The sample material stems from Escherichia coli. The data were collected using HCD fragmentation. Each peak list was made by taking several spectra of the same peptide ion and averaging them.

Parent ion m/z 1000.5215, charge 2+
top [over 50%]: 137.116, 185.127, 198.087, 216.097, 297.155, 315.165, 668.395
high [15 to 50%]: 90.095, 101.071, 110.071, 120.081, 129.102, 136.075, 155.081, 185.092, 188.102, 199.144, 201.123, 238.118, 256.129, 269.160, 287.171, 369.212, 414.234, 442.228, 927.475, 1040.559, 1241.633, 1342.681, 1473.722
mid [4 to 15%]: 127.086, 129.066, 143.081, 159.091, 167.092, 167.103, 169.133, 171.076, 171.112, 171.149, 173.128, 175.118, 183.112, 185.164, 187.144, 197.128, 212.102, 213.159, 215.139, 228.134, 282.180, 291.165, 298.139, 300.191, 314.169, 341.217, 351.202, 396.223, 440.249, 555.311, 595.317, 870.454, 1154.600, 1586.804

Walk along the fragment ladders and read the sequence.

Precursor m/z = 1000.5215, charge = 2+, neutral mass = 1999.028 Da.

y ladder, read from the C-terminal end, beginning with water plus a proton (19.018):
y1 185.127: +166.109 = R(+10.01)
y2 314.169: +129.042 = E
y3 442.228: +128.059 = Q
y4 555.311: +113.083 = L/I
y5 668.395: +113.084 = L/I
y7 870.454: +202.059 = possibly A + M, or C + V, or D + S
y8 927.475: +57.021 = G
y9 1040.559: +113.084 = L/I
y10 1154.600: +114.041 = N
y11 1241.633: +87.033 = S
y12 1342.681: +101.048 = T
y13 1473.722: +131.041 = M
y14 1586.804: +113.082 = L/I
Gap between the last y ion and the whole peptide (MH+): 413.23 = an open gap

Take a proton (1.007) as the start and read the b series from the N-terminus:
b2 216.097: +215.090 = possibly N + T, or Q + S
b3 315.165: +99.068 = V
b4 414.234: +99.069 = V

From these steps alone: <gap 215.090>VVLMTSNLG<gap 202.059>LLQER(+10). L = Leu or Ile.

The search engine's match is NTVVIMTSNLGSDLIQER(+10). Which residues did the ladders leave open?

215.090 = NT (calculated 215.091)
202.059 = SD (calculated 202.059)
The peptide's calculated mass is 1999.028 Da.

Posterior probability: 0.99
Peaks accounted for:
315.17  b3
216.10  b2
297.16  b3-H2O
668.40  y5
185.13  y1
198.09  b2-H2O
414.23  b4
927.48  y8
1342.68  y12
287.17  a3
1241.63  y11
1473.72  y13
188.10  a2
442.23  y3
201.12  TV internal
199.14  VV internal
101.07  imm. Q
1040.56  y9
213.16  VI internal
1154.60  y10
185.16  VI-CO internal
282.18  TVV-H2O internal
228.13  NL internal
171.15  VV-CO internal
1586.80  y14
314.17  y2
555.31  y4
298.14  b3-NH3
300.19  TVV internal
870.45  y7
171.11  LG internal
396.22  b4-H2O
183.11  TV-H2O internal
173.13  TV-CO internal